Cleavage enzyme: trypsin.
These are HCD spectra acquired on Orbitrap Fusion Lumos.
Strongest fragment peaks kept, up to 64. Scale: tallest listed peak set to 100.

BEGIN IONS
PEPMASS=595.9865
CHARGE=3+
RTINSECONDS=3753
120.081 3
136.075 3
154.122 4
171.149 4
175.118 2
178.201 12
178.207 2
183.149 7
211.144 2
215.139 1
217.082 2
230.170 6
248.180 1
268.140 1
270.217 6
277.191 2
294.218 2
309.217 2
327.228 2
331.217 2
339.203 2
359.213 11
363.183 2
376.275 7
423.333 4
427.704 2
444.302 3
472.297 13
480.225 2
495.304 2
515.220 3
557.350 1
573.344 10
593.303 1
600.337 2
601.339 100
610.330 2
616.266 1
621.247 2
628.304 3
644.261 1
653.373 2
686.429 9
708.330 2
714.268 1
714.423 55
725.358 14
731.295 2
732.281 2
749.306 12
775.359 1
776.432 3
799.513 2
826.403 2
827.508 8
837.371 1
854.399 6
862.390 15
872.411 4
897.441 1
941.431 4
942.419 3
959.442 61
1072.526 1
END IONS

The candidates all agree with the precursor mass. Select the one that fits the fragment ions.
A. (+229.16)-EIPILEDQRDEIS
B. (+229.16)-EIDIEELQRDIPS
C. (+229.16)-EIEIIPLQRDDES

(+229.16)-EIEIIPLQRDDES, candidate C.

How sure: high
Peak annotations: 183.149 (int(IP-CO)), 211.144 (int(IP)), 217.082 (y2-H2O), 230.170 (intact tag), 331.217 (a1), 339.203 (int(PLQ)), 359.213 (b1), 444.302 (a2), 472.297 (b2), 480.225 (y8²⁺), 495.304 (int(PLQR)), 515.220 (int(QRDD)), 573.344 (a3), 593.303 (y10²⁺), 601.339 (b3), 610.330 (int(PLQRD)), 621.247 (y5), 686.429 (a4), 714.423 (b4), 725.358 (int(PLQRDD)), 731.295 (y6-H2O), 732.281 (y6-NH3), 749.306 (y6), 776.432 (b11²⁺), 799.513 (a5), 827.508 (b5), 862.390 (y7), 941.431 (y8-H2O), 942.419 (y8-NH3), 959.442 (y8), 1072.526 (y9)